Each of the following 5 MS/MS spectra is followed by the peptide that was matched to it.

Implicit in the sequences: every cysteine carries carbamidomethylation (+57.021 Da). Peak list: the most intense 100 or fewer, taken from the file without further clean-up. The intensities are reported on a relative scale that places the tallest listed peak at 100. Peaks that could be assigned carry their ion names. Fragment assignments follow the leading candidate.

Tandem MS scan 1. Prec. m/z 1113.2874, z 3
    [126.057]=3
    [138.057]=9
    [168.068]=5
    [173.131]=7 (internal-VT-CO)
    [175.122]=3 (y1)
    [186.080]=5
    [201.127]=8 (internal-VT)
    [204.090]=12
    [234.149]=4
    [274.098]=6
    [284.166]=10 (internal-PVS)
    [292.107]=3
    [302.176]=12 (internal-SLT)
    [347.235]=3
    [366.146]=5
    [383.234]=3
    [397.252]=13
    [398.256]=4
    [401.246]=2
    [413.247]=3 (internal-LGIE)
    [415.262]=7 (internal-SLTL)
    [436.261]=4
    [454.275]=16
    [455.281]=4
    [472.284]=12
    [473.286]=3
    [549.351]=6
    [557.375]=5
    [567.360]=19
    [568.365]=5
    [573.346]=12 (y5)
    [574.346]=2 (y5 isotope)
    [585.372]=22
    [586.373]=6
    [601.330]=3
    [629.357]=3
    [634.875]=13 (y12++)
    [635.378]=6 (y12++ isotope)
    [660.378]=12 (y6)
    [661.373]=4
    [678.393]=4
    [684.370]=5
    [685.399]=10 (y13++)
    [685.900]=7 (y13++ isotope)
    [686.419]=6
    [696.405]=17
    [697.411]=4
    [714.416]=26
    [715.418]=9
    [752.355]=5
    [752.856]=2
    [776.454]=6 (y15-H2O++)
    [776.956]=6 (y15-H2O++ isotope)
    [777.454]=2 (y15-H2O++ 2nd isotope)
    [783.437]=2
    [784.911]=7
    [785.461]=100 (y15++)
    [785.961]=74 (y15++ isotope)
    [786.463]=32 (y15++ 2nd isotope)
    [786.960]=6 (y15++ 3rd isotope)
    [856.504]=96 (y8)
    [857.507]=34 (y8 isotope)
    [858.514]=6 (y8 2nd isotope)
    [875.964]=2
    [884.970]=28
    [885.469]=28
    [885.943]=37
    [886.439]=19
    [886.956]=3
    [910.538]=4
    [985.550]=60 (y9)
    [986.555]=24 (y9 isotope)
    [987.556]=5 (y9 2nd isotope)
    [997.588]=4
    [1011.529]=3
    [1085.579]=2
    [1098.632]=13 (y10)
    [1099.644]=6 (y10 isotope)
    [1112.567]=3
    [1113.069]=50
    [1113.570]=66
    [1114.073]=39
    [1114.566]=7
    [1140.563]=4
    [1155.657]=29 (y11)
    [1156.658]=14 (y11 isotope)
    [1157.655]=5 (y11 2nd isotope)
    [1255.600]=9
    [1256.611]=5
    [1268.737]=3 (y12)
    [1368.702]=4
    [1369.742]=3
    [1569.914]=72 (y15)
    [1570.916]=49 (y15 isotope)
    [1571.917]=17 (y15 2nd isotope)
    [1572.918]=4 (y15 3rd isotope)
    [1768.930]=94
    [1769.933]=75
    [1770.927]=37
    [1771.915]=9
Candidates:
- (+43.01)-QGTRPSPTPVTPRPPRSLTLGIEPVSPTSLR (prob. 0.90)
Mods: carbamylation on the N-terminus
Precursor error: +4.1 ppm
Matched intensity: 49%
Source protein: Vasorin (VASN, Q6EMK4)
Order taken from the database: Q1-R16, S17-L18, P24-V25, P27-L30

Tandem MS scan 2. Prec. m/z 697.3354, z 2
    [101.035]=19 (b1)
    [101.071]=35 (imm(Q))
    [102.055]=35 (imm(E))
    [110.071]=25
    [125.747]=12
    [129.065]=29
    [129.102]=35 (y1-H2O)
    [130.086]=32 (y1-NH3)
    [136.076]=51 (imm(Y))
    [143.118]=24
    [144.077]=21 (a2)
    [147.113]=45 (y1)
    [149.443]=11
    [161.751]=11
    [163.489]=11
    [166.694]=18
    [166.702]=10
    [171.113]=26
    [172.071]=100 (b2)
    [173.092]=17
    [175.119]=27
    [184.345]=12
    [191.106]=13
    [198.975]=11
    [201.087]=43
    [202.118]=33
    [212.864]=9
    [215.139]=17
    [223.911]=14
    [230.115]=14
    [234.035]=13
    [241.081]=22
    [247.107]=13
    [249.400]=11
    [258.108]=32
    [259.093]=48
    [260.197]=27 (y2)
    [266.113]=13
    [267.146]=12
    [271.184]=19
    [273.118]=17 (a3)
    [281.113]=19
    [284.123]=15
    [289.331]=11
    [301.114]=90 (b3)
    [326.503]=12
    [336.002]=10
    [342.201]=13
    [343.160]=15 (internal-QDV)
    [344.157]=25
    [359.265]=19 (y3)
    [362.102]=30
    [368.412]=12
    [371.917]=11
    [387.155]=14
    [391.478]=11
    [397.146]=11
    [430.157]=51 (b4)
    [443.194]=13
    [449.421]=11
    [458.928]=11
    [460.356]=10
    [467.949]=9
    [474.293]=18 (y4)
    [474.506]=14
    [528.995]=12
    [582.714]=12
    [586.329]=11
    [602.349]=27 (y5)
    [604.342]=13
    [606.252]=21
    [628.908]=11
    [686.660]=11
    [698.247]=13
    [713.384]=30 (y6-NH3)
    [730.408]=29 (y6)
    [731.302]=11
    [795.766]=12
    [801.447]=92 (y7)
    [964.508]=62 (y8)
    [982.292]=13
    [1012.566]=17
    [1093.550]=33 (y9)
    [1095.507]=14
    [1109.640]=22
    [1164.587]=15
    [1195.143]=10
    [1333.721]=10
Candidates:
- (+43.01)-GAEEYAQQDVLK (prob. 0.99)
Mods: carbamylation on the N-terminus
Precursor error: +3.0 ppm
Matched intensity: 45%
Source protein: 2',3'-cyclic-nucleotide 3'-phosphodiesterase (CNP, P09543)
Order taken from the database: none

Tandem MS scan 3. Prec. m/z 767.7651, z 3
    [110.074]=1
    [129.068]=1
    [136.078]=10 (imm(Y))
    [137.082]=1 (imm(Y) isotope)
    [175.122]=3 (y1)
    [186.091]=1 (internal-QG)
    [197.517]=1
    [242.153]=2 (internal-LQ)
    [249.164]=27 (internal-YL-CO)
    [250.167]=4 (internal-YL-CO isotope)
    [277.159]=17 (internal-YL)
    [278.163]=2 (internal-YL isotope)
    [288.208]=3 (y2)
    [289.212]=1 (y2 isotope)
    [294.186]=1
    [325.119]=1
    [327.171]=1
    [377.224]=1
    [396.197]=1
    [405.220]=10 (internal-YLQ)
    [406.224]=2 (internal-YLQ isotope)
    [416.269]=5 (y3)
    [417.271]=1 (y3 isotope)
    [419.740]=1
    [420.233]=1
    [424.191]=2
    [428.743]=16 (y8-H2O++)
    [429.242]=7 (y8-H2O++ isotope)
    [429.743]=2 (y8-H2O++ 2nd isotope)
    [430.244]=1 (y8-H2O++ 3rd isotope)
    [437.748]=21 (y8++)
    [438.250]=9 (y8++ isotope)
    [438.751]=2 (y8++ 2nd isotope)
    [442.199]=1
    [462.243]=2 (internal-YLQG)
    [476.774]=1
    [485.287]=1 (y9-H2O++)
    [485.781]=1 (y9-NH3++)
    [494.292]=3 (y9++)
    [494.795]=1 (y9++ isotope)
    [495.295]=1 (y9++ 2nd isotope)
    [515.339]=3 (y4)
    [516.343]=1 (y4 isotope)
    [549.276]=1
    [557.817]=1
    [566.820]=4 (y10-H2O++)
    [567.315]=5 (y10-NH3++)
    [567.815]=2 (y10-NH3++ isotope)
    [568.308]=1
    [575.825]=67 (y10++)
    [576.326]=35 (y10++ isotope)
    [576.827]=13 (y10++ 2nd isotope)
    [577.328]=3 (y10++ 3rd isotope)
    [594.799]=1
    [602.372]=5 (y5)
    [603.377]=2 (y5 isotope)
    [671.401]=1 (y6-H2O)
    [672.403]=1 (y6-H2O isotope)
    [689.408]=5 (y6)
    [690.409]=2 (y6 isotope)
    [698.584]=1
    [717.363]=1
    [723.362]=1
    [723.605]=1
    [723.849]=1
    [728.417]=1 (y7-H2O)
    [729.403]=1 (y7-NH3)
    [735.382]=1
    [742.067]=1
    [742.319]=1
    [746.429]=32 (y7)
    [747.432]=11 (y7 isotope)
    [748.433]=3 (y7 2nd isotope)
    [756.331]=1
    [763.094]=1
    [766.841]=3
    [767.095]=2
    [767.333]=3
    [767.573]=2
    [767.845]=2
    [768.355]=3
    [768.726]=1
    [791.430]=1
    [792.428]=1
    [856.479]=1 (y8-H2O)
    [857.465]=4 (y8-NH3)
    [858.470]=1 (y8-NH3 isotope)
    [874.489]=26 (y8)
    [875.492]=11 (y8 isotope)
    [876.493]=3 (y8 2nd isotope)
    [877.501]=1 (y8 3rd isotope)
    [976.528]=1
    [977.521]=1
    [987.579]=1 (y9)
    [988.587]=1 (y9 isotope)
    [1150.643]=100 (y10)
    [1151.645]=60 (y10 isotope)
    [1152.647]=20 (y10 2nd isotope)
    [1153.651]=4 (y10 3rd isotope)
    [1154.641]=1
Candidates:
- (+43.01)-PTSLRVGLQRYLQGSSVQLR (prob. 0.99)
Mods: carbamylation on the N-terminus
Precursor error: +0.9 ppm
Matched intensity: 95%
Source protein: Vasorin (VASN, Q6EMK4)
Order taken from the database: P1-R10

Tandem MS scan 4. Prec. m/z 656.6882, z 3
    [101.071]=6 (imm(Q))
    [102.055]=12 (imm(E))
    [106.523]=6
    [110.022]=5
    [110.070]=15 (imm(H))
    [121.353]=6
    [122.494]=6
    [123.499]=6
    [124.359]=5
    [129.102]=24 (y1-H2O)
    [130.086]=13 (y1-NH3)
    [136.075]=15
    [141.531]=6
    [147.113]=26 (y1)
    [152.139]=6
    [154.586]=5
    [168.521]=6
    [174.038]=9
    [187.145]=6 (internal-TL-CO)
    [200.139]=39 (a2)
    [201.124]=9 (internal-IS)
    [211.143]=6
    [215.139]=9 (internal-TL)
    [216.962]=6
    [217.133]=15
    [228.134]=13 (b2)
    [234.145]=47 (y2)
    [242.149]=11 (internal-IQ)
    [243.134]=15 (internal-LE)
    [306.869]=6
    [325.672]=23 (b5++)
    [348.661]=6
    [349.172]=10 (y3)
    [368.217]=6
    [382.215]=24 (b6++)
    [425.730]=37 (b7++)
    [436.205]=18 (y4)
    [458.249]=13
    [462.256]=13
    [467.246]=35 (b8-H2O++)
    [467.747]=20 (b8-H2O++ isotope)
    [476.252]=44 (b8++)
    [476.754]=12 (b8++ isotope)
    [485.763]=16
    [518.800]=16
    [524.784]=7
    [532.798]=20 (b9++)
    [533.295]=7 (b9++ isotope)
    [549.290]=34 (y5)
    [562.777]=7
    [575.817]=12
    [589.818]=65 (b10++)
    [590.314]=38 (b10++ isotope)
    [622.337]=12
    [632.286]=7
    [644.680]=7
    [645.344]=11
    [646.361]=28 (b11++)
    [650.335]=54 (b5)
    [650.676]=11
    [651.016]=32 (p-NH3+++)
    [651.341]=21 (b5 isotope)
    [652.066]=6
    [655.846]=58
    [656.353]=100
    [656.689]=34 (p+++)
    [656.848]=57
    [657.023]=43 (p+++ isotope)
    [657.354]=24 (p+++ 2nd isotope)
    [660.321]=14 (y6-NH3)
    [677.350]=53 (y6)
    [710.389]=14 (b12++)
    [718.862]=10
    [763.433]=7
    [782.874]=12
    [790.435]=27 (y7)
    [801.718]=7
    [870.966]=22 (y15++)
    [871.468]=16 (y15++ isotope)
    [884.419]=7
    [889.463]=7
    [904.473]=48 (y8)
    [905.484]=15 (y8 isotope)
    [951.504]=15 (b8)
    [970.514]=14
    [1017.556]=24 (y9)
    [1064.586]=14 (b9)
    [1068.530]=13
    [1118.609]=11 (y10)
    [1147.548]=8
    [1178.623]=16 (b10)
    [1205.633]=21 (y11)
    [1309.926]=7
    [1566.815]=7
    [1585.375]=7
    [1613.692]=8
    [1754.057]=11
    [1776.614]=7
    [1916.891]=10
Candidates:
- NLERHISTLNIQLSDSK (prob. 0.99)
Mods: none
Precursor error: -0.4 ppm
Matched intensity: 65%
Source protein: Myosin-11 (MYH11, P35749)
Order taken from the database: N1-L2, E3-H5

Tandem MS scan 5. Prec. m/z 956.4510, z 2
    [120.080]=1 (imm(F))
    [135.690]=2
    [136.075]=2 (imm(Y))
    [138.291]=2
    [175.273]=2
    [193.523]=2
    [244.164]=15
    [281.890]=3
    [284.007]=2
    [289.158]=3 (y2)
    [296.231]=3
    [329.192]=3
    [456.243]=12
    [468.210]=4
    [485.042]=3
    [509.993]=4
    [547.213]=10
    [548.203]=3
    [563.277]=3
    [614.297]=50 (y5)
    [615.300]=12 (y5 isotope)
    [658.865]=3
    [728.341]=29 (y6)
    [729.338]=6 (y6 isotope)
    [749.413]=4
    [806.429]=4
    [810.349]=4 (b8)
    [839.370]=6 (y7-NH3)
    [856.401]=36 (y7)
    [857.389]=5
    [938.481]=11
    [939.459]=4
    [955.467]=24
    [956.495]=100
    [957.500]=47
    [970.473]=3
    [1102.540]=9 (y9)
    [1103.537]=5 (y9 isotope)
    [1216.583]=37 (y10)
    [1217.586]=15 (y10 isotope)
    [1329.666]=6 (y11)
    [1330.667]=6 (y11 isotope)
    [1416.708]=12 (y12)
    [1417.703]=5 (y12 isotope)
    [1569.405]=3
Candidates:
- STGSYSINFVQNPNNNR (prob. 0.99)
Mods: none
Precursor error: +0.2 ppm
Matched intensity: 47%
Source protein: Tetratricopeptide repeat protein 1 (TTC1, Q99614)
Order taken from the database: S1-Y5, F9-V10, P13-N15, N16-R17

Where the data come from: Biological source: Homo sapiens. Precursors were fragmented using HCD.